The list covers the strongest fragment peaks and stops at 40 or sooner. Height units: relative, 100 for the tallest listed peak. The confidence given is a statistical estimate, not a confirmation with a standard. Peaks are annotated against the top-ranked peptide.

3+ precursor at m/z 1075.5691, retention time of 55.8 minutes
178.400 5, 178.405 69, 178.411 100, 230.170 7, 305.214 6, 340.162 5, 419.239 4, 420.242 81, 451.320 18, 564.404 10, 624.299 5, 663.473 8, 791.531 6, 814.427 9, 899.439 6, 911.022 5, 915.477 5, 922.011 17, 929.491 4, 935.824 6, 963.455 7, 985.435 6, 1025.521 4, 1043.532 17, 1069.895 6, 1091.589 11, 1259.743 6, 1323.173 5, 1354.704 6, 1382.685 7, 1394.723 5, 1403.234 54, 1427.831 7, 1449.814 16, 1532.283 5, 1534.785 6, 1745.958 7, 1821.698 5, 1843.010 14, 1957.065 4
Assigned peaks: none made
Candidate: unknown
Precursor neutral mass: 3223.685 Da

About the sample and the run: This one is from Homo sapiens. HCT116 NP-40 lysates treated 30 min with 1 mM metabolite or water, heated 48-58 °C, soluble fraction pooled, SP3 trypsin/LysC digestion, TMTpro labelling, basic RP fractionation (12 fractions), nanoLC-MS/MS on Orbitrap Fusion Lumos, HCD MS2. Experimental condition: strain: HCT116; material: cell lysate; extract: soluble fraction after 48-58 °C heat gradient; multiplexed treatments: water control, O-acetyl-ADP-ribose, ADP-ribose, nicotinamide, NAD, AMP (1 mM each). Digestion: trypsin. The spectra come from Orbitrap Fusion Lumos, and fragmentation was by HCD.